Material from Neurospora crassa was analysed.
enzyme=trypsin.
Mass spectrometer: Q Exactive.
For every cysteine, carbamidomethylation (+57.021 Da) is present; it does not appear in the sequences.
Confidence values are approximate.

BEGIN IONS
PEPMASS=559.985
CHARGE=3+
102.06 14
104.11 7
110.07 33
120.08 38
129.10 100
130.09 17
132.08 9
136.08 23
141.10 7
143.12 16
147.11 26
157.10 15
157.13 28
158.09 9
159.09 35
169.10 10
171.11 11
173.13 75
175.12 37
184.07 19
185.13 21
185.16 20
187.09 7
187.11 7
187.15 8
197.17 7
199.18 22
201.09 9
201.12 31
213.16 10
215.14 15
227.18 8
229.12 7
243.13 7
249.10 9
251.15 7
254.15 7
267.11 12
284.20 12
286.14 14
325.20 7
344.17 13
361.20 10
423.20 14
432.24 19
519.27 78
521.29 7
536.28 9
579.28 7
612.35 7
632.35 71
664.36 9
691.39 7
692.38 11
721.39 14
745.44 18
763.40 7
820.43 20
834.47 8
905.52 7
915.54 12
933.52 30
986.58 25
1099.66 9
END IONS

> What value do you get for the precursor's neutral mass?
The neutral mass is 1676.933 Da, from (m/z − 1.00728) × 3.

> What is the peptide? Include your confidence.
- GVGVEHIAGLILSAWR	99%

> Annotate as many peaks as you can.
102.06 immonium E, 110.07 immonium H, 129.10 a2, 143.12 internal-GL-CO, 157.10 b2, 157.13 internal-IA-CO, 158.09 y1-NH3, 159.09 immonium W, 171.11 internal-GL, 173.13 internal-LS-CO, 175.12 y1, 185.13 internal-IA, 199.18 internal-LI-CO, 201.12 internal-LS, 227.18 internal-LI, 229.12 internal-VE, 249.10 internal-EH-H2O, 251.15 internal-HI, 267.11 internal-EH, 284.20 internal-GLI, 286.14 internal-GVE, 344.17 y2-NH3, 361.20 y2, 423.20 internal-GVEH, 432.24 y3, 519.27 y4, 579.28 b6, 632.35 y5, 692.38 b7, 745.44 y6, 763.40 b8, 820.43 b9, 905.52 a10, 915.54 y8, 933.52 b10, 986.58 y9, 1099.66 y10

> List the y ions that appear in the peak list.
y1, y2, y3, y4, y5, y6, y8, y9 and y10.